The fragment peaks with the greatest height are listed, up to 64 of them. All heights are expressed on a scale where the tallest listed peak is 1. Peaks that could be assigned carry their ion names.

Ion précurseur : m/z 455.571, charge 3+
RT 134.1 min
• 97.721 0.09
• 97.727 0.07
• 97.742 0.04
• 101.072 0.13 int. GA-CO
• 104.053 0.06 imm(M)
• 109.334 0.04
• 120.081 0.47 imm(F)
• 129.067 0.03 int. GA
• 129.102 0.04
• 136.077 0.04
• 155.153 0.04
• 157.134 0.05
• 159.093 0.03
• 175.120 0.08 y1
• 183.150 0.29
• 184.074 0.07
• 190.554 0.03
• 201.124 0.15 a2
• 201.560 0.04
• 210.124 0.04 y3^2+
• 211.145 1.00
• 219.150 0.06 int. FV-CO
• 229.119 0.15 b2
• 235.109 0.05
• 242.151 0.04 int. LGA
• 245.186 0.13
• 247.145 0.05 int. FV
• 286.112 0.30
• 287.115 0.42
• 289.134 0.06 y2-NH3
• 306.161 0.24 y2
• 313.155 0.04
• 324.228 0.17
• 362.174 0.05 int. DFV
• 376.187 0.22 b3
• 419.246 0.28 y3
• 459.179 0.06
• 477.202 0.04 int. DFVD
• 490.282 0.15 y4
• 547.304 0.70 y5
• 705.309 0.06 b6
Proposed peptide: IDFVDDLGAIMR (confidence 0.99)
Modifications: none
Calculated mass: 1363.6806 Da
Matched intensity: 50%
Backbone bonds with an ion: 8 of 11
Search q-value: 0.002
Protein: Uncharacterized protein (NEMVEDRAFT_v1g208016, A7S7J3)
Residues: 670-681
Specificity: one end was not made by the enzyme
Stretches of unproven order: I1-D2, V4-D6

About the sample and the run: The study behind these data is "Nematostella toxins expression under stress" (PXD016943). The origin of the sample is Nematostella vectensis. Sample conditions: material: whole polyps (3 females pooled); strain: North Carolina population; treatment: control (20 °C, normal conditions). Cleavage enzyme: trypsin. For these measurements the instrument was Q Exactive and fragmentation was done by HCD.